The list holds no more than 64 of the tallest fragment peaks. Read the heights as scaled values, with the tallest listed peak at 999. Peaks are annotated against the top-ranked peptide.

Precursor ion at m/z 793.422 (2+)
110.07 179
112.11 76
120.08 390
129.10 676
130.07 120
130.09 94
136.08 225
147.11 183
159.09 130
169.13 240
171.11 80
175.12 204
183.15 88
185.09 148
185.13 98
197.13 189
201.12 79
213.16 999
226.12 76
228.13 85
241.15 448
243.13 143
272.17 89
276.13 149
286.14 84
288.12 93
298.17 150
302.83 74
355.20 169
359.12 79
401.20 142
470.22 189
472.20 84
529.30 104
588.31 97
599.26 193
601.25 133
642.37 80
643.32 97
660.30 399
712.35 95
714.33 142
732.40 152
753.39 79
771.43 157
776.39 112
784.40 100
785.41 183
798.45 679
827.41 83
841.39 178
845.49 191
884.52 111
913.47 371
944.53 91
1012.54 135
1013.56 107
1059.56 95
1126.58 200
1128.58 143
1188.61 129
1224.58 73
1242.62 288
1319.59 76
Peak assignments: imm(F) = 120.08 | y1 = 175.12 | b2 = 185.13 | y5 = 588.31 | y7 = 798.45 | y8 = 913.47 | y9 = 1012.54 | y10 = 1126.58
Shortlist: {"LAFQNVDPLGENIR": 0.99}
Mods: none
Monoisotopic mass: 1584.8260 Da
Matched intensity: 19%
Backbone bonds with an ion: 7 of 13
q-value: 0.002
Taxon: Mus musculus
Precursor neutral mass: 1584.829 Da

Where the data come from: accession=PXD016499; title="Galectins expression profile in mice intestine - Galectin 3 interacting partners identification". The sample derives from Mus musculus. Experimental condition: strain: C57BL/6; material: jejunum enterocytes. The sample was digested using trypsin. The spectra were recorded with HCD fragmentation.